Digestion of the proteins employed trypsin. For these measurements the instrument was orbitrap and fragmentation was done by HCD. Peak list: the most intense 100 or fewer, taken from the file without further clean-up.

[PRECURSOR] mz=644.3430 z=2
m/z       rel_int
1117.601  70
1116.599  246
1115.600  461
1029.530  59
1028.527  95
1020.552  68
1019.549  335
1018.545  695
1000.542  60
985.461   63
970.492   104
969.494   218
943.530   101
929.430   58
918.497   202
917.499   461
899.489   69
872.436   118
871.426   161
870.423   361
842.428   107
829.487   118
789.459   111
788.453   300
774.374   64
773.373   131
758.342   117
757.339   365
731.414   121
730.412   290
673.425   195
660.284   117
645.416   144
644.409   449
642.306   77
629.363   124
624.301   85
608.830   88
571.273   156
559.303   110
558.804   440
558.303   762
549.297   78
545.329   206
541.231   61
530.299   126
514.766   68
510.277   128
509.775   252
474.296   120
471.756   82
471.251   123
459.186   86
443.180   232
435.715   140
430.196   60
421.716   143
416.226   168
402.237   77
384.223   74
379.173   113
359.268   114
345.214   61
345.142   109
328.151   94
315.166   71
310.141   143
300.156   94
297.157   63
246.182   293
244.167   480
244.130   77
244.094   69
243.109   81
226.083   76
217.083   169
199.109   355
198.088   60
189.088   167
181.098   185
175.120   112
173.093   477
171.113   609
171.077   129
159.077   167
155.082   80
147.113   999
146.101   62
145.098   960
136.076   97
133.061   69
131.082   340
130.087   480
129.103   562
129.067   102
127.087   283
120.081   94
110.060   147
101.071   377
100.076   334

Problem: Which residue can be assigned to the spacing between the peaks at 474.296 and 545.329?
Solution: gap=71.033; residue=alanine (A); residue mass=71.037

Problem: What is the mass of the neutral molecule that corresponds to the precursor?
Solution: In daltons, 1286.671, from (m/z − 1.00728) × 2.

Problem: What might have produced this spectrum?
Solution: ATPTEDKADLVK
Confidence: confident
Competing matches: -

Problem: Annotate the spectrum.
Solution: y(1) = 147.113; a(2) = 145.098; y(10) 2+ = 558.303; y(9) = 1018.545; internal TP-CO = 171.113; y(1)-H2O = 129.103; y(1)-NH3 = 130.087; b(2) = 173.093; y(10) = 1115.600; y(8) = 917.499; y(10) 2+ isotope = 558.804; internal TP = 199.109; y(9) isotope = 1019.549; y(7) = 788.453; y(2) = 246.182; y(9) 2+ = 509.775; y(10) isotope = 1116.599; internal PTED = 443.180; y(5) = 545.329; y(8) isotope = 918.497; y(6) = 673.425; internal TP-H2O = 181.098; internal PTEDK = 571.273; internal PTE-H2O = 310.141; y(9) 2+ isotope = 510.277; y(4) = 474.296; y(3) = 359.268; y(7) isotope = 789.459; y(10) 2+ 2nd isotope = 559.303; internal TPT = 300.156; internal PTE = 328.151; y(11) 2+ = 608.830; b(2)-H2O = 155.082; y(10)-H2O 2+ = 549.297; internal DK = 244.130; internal DKA = 315.166; y(10) 2nd isotope = 1117.601; y(8)-H2O = 899.489; y(9) 2nd isotope = 1020.552; a(2) isotope = 146.101; internal DKAD = 430.196; y(9)-H2O = 1000.542; b(9) = 929.430